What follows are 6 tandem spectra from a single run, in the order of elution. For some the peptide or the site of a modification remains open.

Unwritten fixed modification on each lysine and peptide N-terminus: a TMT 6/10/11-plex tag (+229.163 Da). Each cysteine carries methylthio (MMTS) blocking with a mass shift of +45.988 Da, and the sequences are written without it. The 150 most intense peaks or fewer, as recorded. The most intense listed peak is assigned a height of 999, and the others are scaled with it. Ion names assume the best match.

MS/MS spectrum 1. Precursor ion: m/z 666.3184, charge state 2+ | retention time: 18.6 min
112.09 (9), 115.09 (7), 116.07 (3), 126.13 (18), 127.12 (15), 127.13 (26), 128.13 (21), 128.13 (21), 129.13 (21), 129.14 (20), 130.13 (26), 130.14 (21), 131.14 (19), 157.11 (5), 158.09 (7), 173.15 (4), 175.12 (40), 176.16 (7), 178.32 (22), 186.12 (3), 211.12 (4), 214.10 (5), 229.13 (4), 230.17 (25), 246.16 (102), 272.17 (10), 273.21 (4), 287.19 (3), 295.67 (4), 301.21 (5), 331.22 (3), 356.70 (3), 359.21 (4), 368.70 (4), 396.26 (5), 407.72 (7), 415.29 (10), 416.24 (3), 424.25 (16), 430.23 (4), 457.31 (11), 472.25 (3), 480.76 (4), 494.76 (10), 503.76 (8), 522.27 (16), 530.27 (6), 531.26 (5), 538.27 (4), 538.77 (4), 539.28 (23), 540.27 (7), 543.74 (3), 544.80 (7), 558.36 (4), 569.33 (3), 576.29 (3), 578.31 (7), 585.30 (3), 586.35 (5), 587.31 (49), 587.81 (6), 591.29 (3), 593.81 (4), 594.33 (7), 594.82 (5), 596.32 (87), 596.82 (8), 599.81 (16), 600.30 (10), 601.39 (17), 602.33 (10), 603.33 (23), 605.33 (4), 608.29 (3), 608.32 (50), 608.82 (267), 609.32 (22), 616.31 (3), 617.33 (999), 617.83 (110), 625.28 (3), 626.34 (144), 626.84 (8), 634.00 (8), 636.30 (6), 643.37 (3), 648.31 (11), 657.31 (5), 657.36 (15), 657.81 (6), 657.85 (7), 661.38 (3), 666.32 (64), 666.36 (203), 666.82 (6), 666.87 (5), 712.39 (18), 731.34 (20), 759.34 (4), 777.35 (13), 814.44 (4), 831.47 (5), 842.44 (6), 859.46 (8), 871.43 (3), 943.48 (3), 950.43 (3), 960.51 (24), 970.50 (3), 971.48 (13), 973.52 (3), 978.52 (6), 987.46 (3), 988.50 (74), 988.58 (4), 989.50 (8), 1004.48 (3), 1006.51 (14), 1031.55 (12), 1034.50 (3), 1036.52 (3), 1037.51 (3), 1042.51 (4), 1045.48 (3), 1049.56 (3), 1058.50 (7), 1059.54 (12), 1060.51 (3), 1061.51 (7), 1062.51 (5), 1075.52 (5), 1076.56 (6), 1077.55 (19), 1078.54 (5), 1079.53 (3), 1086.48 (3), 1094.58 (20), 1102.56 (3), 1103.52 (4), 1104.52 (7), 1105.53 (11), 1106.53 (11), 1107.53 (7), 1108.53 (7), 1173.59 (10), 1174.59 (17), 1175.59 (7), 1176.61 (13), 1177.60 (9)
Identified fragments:
175.12	y1+ +R
246.16	y2+ +A
522.27	y4+ +FE
301.21	b1+ +A
457.31	b2+ +R
586.35	b3+ +E
643.37	b4+ +G
1086.48	b7+ +S(ph)FE
543.74	b7++
157.11	y1-H2O+
158.09	y1-NH3+
229.13	y2-NH3+
591.29	y5-H3PO4+
648.31	y6-H3PO4+
777.35	y7-H3PO4+
569.33	b3-NH3+
626.34	b4-NH3+
712.39	b5-H3PO4+
356.70	b5-H3PO4++
859.46	b6-H3PO4+
430.23	b6-H3PO4++
988.50	b7-H3PO4+
494.76	b7-H3PO4++
1059.54	b8-H3PO4+
530.27	b8-H3PO4++
273.21	a1+
558.36	a3+
617.33	precursor-H3PO4++
657.31	precursor-H2O++
657.81	precursor-NH3++
666.32	precursor++
112.09	imm(R-NH3)
230.17	tag ion
126.13	reporter ion
127.12	reporter ion
127.13	reporter ion
128.13	reporter ion
128.13	reporter ion
129.13	reporter ion
129.14	reporter ion
130.13	reporter ion
130.14	reporter ion
131.14	reporter ion
617.83	precursor-H3PO4++ isotope
666.82	precursor++ isotope
989.50	b7-H3PO4+ isotope
Likeliest peptide: AREGS(ph)FEAR
Est. probability: 99%
Other contenders: none
Elemental formula: C50[13C]4H88N16[15N]O20P
Bond coverage: 7 of 8
Species: Mus musculus

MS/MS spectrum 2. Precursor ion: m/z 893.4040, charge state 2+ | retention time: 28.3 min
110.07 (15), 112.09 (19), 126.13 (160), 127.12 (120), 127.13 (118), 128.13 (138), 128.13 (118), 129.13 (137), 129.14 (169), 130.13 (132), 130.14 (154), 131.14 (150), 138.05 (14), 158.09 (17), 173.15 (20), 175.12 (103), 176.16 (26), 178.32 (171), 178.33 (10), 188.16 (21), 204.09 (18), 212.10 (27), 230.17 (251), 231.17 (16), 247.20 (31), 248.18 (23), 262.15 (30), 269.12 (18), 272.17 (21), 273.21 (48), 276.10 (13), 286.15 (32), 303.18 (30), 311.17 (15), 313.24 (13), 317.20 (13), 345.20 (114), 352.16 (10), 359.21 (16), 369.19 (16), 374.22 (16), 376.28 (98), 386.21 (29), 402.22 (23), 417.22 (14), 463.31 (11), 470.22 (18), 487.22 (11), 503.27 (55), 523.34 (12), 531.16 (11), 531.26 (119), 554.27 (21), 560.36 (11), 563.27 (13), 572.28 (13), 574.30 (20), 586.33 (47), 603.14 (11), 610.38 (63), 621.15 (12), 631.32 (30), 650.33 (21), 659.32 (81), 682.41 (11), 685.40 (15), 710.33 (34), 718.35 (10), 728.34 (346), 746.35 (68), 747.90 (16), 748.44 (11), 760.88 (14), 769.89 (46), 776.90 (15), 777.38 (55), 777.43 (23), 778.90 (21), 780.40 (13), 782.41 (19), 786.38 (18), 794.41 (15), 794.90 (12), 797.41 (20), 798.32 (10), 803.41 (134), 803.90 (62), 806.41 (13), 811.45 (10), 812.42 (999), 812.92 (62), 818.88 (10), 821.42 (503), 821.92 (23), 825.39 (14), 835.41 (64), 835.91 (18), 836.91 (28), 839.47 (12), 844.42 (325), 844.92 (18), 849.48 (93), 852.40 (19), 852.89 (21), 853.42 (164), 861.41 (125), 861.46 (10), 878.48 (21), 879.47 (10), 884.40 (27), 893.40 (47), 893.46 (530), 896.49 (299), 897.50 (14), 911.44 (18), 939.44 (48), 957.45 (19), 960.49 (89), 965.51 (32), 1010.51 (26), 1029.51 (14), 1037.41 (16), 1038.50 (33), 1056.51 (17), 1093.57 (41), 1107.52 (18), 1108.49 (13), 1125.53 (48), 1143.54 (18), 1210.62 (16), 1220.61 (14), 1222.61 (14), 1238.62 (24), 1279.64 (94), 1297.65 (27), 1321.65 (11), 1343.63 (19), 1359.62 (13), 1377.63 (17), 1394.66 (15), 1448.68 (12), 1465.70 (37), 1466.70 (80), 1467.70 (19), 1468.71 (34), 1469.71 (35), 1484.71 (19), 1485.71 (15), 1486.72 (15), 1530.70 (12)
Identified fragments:
175.12	y1+ +R
303.18	y2+ +Q
650.33	y5+ +SLM(ox)
960.49	y8+ +PNV
345.20	b1+ +D
402.22	b2+ +G
531.26	b3+ +E
659.32	b4+ +Q
1037.41	b7+ +S(ph)PN
158.09	y1-NH3+
286.15	y2-NH3+
386.21	y3-CH4SO+
586.33	y5-CH4SO+
685.40	y6-CH4SO+
896.49	y8-CH4SO+
1029.51	y9-H3PO4+
1343.63	y12-H3PO4+
728.34	b5-H3PO4+
825.39	b6-H3PO4+
939.44	b7-H3PO4+
1038.50	b8-H3PO4+
1125.53	b9-H3PO4+
1238.62	b10-H3PO4+
317.20	a1+
374.22	a2+
503.27	a3+
631.32	a4+
844.42	precursor-H3PO4++
861.41	precursor-CH4SO++
884.40	precursor-H2O++
893.40	precursor++
311.17	internal-PNV
112.09	imm(R-NH3)
230.17	tag ion
126.13	reporter ion
127.12	reporter ion
127.13	reporter ion
128.13	reporter ion
128.13	reporter ion
129.13	reporter ion
129.14	reporter ion
130.13	reporter ion
130.14	reporter ion
131.14	reporter ion
231.17	tag ion isotope
844.92	precursor-H3PO4++ isotope
897.50	y8-CH4SO+ isotope
Likeliest peptide: DGEQS(ph)PNVSLM(ox)QR
Est. probability: 99%
Other contenders: none
Elemental formula: C66[13C]4H118N20[15N]O29PS
Bond coverage: 9 of 12
Species: Mus musculus

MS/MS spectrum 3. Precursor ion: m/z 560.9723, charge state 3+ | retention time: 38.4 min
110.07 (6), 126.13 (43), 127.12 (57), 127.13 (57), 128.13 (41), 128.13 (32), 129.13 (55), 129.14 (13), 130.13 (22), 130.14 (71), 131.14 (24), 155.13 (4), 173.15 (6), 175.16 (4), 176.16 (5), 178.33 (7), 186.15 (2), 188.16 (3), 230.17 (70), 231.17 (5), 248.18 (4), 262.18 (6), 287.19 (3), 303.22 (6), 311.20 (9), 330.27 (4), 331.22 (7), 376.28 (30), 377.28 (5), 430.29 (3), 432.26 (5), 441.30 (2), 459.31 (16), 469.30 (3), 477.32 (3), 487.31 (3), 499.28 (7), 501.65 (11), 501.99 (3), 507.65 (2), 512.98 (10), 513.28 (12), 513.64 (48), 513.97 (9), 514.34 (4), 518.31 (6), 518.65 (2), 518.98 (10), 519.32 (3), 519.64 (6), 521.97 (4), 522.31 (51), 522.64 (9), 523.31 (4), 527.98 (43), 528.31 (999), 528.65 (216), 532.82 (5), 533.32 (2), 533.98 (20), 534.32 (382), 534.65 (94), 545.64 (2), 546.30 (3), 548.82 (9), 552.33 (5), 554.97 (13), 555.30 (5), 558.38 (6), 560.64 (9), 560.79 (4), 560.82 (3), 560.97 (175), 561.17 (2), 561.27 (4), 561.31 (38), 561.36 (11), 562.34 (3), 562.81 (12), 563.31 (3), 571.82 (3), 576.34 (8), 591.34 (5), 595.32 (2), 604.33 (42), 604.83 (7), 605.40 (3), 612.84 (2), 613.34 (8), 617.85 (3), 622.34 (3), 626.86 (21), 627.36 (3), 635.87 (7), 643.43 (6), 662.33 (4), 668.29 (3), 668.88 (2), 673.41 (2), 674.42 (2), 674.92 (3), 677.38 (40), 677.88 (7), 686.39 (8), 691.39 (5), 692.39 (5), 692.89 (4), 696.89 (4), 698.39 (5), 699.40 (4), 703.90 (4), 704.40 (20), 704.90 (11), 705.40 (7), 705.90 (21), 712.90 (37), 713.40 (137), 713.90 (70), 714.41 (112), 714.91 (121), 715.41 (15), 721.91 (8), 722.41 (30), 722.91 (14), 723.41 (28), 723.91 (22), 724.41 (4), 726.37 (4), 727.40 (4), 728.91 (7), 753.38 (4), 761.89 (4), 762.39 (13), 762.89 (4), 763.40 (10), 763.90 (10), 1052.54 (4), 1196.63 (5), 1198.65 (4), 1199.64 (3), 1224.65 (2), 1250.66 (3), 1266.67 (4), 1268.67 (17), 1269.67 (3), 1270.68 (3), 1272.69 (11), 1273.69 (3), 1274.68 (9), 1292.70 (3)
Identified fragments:
376.28	y1+ +K
331.22	b1+ +T
432.26	b2+ +T
668.29	b4+ +SC
513.28	b5++ +K
562.81	b6++ +V
459.31	y2-H3PO4+
558.38	y3-H3PO4+
532.82	y5-H3PO4++
576.34	y6-H3PO4++
626.86	y7-H3PO4++
604.33	b7-H3PO4++
303.22	a1+
528.31	precursor-H3PO4+++
554.97	precursor-H2O+++
560.97	precursor+++
230.17	tag ion
126.13	reporter ion
127.12	reporter ion
127.13	reporter ion
128.13	reporter ion
128.13	reporter ion
129.13	reporter ion
129.14	reporter ion
130.13	reporter ion
130.14	reporter ion
131.14	reporter ion
231.17	tag ion isotope
377.28	y1+ isotope
528.65	precursor-H3PO4+++ isotope
533.32	y5-H3PO4++ isotope
555.30	precursor-H2O+++ isotope
561.31	precursor+++ isotope
563.31	b6++ isotope
604.83	b7-H3PO4++ isotope
627.36	y7-H3PO4++ isotope
Likeliest peptide: TTSCKVT(ph)K
Est. probability: 98%
Other contenders: none
Elemental formula: C60[13C]12H129N13[15N]3O22PS2
Bond coverage: 6 of 7
Species: Mus musculus

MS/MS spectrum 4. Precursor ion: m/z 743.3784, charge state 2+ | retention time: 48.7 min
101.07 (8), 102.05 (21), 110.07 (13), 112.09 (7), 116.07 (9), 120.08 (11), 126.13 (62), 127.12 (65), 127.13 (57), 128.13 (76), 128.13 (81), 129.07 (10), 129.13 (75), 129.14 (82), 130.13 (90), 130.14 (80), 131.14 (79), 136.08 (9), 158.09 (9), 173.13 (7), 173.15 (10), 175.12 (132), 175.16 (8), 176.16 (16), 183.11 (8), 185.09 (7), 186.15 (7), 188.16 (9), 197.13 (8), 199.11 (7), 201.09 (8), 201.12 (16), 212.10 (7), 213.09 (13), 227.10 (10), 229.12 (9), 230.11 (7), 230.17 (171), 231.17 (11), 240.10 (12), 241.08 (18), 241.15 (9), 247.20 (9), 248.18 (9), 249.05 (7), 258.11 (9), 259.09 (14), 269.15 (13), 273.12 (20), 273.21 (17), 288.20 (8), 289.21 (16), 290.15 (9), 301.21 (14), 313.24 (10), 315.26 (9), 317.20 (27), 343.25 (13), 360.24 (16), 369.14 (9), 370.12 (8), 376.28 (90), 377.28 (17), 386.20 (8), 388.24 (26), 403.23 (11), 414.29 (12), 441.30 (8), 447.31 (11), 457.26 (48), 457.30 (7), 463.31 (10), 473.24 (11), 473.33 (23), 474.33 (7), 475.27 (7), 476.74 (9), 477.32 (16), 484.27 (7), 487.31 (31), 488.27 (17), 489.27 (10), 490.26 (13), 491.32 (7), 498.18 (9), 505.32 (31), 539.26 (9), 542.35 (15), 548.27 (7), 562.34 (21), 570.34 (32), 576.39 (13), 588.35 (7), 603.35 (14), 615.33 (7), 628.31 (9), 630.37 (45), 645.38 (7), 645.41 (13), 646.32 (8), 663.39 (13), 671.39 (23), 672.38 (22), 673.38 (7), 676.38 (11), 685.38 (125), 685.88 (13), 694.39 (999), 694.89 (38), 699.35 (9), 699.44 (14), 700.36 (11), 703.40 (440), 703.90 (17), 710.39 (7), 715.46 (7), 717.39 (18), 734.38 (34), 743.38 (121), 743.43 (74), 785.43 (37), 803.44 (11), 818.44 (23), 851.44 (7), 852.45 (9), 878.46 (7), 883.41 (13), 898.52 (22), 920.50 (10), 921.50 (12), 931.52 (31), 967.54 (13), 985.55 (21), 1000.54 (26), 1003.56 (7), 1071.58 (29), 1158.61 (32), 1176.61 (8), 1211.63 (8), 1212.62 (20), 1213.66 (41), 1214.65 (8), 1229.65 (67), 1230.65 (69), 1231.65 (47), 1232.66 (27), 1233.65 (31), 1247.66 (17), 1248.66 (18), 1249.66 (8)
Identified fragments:
175.12	y1+ +R
290.15	y2+ +D
403.23	y3+ +L
490.26	y4+ +S
603.35	y5+ +L
717.39	y6+ +N
818.44	y7+ +T
931.52	y8+ +I
317.20	b1+ +S
388.24	b2+ +A
883.41	b6+
158.09	y1-NH3+
273.12	y2-NH3+
386.20	y3-NH3+
473.24	y4-NH3+
700.36	y6-NH3+
1000.54	y9-H3PO4+
1071.58	y10-H3PO4+
457.26	b3-H3PO4+
570.34	b4-H3PO4+
671.39	b5-H3PO4+
785.43	b6-H3PO4+
898.52	b7-H3PO4+
985.55	b8-H3PO4+
1213.66	b10-H3PO4+
289.21	a1+
360.24	a2+
694.39	precursor-H3PO4++
734.38	precursor-H2O++
743.38	precursor++
173.13	internal-LS-CO
183.11	internal-LS-H2O
201.12	internal-LS
229.12	internal-LD
112.09	imm(R-NH3)
230.17	tag ion
126.13	reporter ion
127.12	reporter ion
127.13	reporter ion
128.13	reporter ion
128.13	reporter ion
129.13	reporter ion
129.14	reporter ion
130.13	reporter ion
130.14	reporter ion
131.14	reporter ion
231.17	tag ion isotope
694.89	precursor-H3PO4++ isotope
Likeliest peptide: SAS(ph)ITNLSLDR
Est. probability: 99%
Other contenders: none
Elemental formula: C56[13C]4H106N16[15N]O24P
Bond coverage: 10 of 10
Species: Mus musculus

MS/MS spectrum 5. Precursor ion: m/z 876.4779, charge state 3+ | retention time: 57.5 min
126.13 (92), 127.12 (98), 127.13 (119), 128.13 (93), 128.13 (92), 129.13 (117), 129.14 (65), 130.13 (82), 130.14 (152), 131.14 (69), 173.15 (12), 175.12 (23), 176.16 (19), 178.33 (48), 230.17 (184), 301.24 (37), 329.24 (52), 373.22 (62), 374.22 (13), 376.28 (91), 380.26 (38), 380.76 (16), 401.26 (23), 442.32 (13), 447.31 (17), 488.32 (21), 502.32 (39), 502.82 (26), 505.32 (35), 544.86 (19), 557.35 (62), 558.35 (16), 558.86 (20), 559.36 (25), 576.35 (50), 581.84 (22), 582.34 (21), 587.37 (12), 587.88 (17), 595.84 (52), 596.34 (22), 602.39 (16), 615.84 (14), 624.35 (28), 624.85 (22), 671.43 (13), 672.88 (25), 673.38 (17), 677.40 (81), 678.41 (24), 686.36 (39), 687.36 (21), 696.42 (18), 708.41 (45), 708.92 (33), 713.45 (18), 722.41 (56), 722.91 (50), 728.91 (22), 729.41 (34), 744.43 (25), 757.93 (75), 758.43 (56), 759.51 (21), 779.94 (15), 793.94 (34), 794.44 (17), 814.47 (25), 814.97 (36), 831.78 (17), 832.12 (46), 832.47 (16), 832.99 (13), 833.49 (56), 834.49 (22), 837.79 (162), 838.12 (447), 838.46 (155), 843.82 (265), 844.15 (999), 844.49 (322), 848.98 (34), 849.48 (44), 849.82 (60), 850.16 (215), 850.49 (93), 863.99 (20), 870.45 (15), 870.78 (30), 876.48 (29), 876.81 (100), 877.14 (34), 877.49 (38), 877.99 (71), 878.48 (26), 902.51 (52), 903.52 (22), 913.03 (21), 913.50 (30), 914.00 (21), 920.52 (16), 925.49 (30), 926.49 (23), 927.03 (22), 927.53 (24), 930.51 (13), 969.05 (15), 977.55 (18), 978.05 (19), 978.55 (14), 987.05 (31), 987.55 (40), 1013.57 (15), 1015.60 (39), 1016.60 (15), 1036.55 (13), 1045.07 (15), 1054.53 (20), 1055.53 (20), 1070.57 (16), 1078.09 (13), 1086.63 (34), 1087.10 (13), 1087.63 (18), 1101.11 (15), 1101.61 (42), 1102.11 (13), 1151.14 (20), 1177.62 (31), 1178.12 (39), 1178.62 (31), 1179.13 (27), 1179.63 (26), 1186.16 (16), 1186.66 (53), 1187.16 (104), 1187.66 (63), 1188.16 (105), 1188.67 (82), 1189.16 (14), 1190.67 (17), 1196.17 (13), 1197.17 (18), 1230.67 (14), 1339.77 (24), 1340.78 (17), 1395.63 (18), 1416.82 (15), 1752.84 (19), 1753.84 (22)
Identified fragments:
376.28	y1+ +K
505.32	y2+ +E
576.35	y3+ +A
677.40	y4+ +T
833.49	y6+ +GV
329.24	b1+ +V
442.32	b2+ +L
557.35	b3+ +D
713.45	b4+ +R
1190.67	b9+
595.84	b9++
624.35	b10++ +G
672.88	b11++ +P
722.41	b12++ +V
757.93	b13++ +A
814.47	b14++ +I
902.51	y7-H3PO4+
1015.60	y8-H3PO4+
1086.63	y9-H3PO4+
1339.77	y12-H3PO4+
987.05	y18-H3PO4++
1101.11	y20-H3PO4++
696.42	b4-NH3+
1230.67	b10-NH3+
615.84	b10-NH3++
848.98	b15-H3PO4++
927.03	b17-H3PO4++
977.55	b18-H3PO4++
301.24	a1+
843.82	precursor-H3PO4+++
876.48	precursor+++
230.17	tag ion
126.13	reporter ion
127.12	reporter ion
127.13	reporter ion
128.13	reporter ion
128.13	reporter ion
129.13	reporter ion
129.14	reporter ion
130.13	reporter ion
130.14	reporter ion
131.14	reporter ion
558.35	b3+ isotope
596.34	b9++ isotope
624.85	b10++ isotope
673.38	b11++ isotope
678.41	y4+ isotope
722.91	b12++ isotope
758.43	b13++ isotope
814.97	b14++ isotope
834.49	y6+ isotope
849.48	b15-H3PO4++ isotope
903.52	y7-H3PO4+ isotope
927.53	b17-H3PO4++ isotope
978.05	b18-H3PO4++ isotope
978.55	b18-H3PO4++ 2nd isotope
987.55	y18-H3PO4++ isotope
1016.60	y8-H3PO4+ isotope
1087.63	y9-H3PO4+ isotope
1340.78	y12-H3PO4+ isotope
Likeliest peptide: VLDRPGPPEGPVAIS(ph)GVTAEK
Est. probability: 99%
Other contenders: none
Elemental formula: C108[13C]8H194N27[15N]2O37P
Bond coverage: 15 of 20
Species: Mus musculus

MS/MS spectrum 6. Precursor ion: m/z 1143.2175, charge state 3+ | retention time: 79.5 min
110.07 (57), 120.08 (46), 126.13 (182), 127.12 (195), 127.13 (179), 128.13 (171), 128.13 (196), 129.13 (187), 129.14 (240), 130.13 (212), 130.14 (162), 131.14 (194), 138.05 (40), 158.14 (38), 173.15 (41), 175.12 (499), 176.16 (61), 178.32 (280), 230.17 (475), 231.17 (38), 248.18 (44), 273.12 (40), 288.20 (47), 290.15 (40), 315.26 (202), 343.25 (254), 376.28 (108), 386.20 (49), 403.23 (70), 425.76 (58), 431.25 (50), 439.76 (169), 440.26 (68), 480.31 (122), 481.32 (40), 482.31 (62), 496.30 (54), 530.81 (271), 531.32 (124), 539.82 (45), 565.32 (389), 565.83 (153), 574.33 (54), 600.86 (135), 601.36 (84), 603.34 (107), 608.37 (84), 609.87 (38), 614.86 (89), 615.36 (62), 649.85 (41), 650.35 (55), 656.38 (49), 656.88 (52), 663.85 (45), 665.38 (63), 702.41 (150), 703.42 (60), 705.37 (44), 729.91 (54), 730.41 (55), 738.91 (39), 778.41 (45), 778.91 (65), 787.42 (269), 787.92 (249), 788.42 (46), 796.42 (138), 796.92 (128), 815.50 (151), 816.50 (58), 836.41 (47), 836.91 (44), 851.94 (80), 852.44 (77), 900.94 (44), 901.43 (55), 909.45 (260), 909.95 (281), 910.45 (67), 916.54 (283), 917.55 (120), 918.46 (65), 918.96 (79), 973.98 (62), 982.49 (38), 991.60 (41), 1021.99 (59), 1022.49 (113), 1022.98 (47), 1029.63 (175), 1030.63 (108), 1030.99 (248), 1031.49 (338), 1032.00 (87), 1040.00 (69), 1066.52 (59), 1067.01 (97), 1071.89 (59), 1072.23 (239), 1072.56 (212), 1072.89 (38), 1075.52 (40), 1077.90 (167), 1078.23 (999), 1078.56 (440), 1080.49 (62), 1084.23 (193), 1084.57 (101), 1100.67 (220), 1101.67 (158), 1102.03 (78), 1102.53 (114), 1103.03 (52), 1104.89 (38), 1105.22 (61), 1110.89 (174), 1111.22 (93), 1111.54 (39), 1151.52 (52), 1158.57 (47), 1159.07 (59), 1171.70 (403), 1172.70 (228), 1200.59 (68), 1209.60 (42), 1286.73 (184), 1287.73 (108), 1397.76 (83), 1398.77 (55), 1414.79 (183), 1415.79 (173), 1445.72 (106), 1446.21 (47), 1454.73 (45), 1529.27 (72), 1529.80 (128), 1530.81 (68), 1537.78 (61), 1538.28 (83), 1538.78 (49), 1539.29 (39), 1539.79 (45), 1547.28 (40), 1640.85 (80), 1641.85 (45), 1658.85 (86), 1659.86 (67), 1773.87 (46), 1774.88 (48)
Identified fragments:
175.12	y1+ +R
290.15	y2+ +D
403.23	y3+ +L
603.34	y5+ +TV
702.41	y6+ +V
815.50	y7+ +I
916.54	y8+ +T
1029.63	y9+ +L
1100.67	y10+ +A
1171.70	y11+ +A
1286.73	y12+ +D
1414.79	y13+ +Q
1529.80	y14+ +D
1658.85	y15+ +E
1773.87	y16+ +D
343.25	b1+ +I
480.31	b2+ +H
608.37	b3+ +Q
439.76	b5++ +NR
991.60	b6+ +L
496.30	b6++
273.12	y2-NH3+
386.20	y3-NH3+
1397.76	y13-NH3+
1640.85	y15-H2O+
431.25	b5-NH3++
530.81	b7-H3PO4++
663.85	b9-H3PO4++
836.41	b12-H3PO4++
315.26	a1+
110.07	imm(H)
230.17	tag ion
126.13	reporter ion
127.12	reporter ion
127.13	reporter ion
128.13	reporter ion
128.13	reporter ion
129.13	reporter ion
129.14	reporter ion
130.13	reporter ion
130.14	reporter ion
131.14	reporter ion
231.17	tag ion isotope
440.26	b5++ isotope
481.32	b2+ isotope
531.32	b7-H3PO4++ isotope
703.42	y6+ isotope
816.50	y7+ isotope
836.91	b12-H3PO4++ isotope
917.55	y8+ isotope
1030.63	y9+ isotope
1101.67	y10+ isotope
1172.70	y11+ isotope
1287.73	y12+ isotope
1398.77	y13-NH3+ isotope
1415.79	y13+ isotope
1530.81	y14+ isotope
1641.85	y15-H2O+ isotope
1659.86	y15+ isotope
1774.88	y16+ isotope
Likeliest peptide: IHQNRLS(ph)S(ph)VTEDEDQDAALTIVTVLDR
Est. probability: 35%
Other contenders: IHQNRLS(ph)SVT(ph)EDEDQDAALTIVTVLDR (prob. 35%); IHQNRLSS(ph)VT(ph)EDEDQDAALTIVTVLDR (prob. 30%)
Species: Mus musculus

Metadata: Origin (species): Mus musculus. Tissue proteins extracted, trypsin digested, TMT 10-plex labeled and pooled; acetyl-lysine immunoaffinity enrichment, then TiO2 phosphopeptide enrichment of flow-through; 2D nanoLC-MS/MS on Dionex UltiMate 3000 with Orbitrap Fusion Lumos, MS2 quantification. Recorded for this sample: strain: C57BL/6J; material: quadriceps muscle; extract: TiO2 phosphopeptide enrichment (acetyl-lysine flow-through); sex: female; mixed groups: young, aged, aged + Corylin, pooled reference. The sample was digested using trypsin. MS instrument: Orbitrap Fusion Lumos.